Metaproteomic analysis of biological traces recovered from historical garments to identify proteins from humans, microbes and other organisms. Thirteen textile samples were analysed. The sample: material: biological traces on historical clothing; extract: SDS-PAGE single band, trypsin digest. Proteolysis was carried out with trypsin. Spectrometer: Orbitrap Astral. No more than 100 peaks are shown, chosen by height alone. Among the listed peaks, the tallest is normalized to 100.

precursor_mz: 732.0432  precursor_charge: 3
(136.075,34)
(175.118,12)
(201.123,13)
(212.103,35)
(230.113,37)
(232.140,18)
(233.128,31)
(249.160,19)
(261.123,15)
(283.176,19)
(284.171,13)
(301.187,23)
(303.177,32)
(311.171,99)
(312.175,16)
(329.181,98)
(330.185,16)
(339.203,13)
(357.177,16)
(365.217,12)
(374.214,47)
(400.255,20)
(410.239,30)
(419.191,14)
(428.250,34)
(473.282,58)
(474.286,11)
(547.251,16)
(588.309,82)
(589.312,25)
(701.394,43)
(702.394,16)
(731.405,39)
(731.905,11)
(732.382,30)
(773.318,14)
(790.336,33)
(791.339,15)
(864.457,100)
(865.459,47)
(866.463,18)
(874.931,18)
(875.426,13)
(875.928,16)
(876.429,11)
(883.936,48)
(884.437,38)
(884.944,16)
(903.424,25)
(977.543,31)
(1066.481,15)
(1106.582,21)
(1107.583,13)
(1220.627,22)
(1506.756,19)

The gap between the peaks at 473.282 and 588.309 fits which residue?
The residue mass of aspartate (D) is 115.027, which matches the gap of 115.027.

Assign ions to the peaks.
y1+: 175.118
y2+: 232.140
y3+: 303.177
y4+: 374.214
y5+: 473.282
y6+: 588.309
y7+: 701.394
y8+: 864.457
y9+: 977.543
y10+: 1106.582
y11+: 1220.627
y14+: 1506.756
y16++: 883.936
b3+: 230.113
b4+: 329.181
b5+: 428.250
y16-H2O++: 874.931
b3-H2O+: 212.103
b4-H2O+: 311.171
b5-H2O+: 410.239
a4+: 301.187
a5+: 400.255
internal-TV: 201.123
internal-PY-CO: 233.128
internal-PY: 261.123
internal-NEI: 357.177
internal-PYGT: 419.191
internal-PYGTQ: 547.251
Imm-Y: 136.075
b4-H2O+ M+1: 312.175
b4+ M+1: 330.185
y5+ M+1: 474.286
y6+ M+1: 589.312
y7+ M+1: 702.394
y8+ M+1: 865.459
y8+ M+2: 866.463
y16-H2O++ M+1: 875.426
y16-H2O++ M+2: 875.928
y16-H2O++ M+3: 876.429
y16++ M+1: 884.437
y16++ M+2: 884.944
y10+ M+1: 1107.583

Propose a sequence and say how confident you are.
GATVVPYGTQNEIYLDVAAGR
Conf.: 99%
Also possible: -